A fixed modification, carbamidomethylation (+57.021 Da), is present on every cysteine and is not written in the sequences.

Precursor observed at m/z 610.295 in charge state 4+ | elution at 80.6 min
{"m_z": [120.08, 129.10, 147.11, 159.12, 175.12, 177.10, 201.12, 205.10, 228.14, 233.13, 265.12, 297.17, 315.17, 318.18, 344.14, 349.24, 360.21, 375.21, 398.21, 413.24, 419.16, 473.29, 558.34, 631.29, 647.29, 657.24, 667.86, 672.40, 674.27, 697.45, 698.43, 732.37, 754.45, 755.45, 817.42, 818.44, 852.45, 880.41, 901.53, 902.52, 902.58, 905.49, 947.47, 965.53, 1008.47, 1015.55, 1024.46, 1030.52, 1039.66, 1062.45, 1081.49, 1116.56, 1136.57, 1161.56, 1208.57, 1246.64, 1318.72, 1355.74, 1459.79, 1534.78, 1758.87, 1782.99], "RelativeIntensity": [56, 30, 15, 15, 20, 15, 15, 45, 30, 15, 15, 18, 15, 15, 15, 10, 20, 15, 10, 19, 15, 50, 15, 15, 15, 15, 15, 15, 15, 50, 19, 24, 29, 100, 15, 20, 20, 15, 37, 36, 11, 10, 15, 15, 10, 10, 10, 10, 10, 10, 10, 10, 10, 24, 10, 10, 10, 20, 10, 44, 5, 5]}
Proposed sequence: NLDM(ox)DSIVAEVRAQYEDIANR
Certainty: 0.90
Modified residues: oxidation on M4; Formula: C101H164N30O38S; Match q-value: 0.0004; Neutral mass: 2437.151 Da
Identified fragments:
* 473.29 = y4
* 1534.78 = y13
* 228.14 = b2
* 732.37 = y12^2
* 360.21 = y3
* 175.12 = y1
* 315.17 = a3
* 667.86 = y11^2
* 817.42 = y14^2
* 880.41 = y7
* 1008.47 = y8

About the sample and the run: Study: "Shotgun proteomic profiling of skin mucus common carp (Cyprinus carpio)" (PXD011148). This one is from Cyprinus carpio. Proteolysis was carried out with trypsin. Instrument = TripleTOF 5600.